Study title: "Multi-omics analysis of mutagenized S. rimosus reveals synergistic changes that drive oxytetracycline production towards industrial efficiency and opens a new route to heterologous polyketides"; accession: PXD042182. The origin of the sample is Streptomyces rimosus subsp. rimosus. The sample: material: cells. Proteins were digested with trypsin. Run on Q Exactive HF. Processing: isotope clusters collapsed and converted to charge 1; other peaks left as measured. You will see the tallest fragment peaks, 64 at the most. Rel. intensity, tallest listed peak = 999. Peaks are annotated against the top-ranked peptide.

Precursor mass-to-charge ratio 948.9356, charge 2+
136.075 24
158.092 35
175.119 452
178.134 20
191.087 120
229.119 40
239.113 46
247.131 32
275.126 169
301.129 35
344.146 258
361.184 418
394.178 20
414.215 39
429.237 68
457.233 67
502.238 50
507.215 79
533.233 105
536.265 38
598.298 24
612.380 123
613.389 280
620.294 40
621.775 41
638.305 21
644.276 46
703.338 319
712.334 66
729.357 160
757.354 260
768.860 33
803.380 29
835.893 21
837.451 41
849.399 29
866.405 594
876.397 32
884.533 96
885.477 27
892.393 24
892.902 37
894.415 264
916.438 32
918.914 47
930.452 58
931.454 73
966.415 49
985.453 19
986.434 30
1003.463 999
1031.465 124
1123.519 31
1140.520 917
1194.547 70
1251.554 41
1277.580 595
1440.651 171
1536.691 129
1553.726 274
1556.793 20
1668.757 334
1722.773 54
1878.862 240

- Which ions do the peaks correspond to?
  136.075 immonium Y, 158.092 y1-NH3, 175.119 y1, 229.119 b2, 247.131 internal-HH-CO, 275.126 internal-HH, 301.129 internal-YH, 344.146 b3, 361.184 y3, 414.215 internal-LYH, 429.237 a4, 457.233 b4, 502.238 y9^2+, 533.233 y5, 620.294 b5, 703.338 y7, 729.357 a6, 757.354 b6, 866.405 y8, 876.397 b7-H2O, 892.393 y15^2+, 892.902 y15^2+ isotope, 894.415 b7, 985.453 y9-H2O, 986.434 y9-NH3, 1003.463 y9, 1031.465 b8, 1140.520 y10, 1251.554 b10, 1277.580 y11, 1440.651 y12, 1536.691 b13, 1553.726 y13, 1668.757 y14

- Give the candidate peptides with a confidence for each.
  IDDLYHHHYGIGDADR [0.99]

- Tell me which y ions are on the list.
  y1, y3, y5, y7, y8, y9, y10, y11, y12, y13, y14 and y15.

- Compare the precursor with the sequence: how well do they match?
  We calculate m/z 948.9348, so the error is +0.8 ppm.

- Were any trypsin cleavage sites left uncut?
  No missed cleavages.

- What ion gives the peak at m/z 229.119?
  At m/z 229.119 the ion is b2, which denotes the first 2 residues (ID), charge 1+.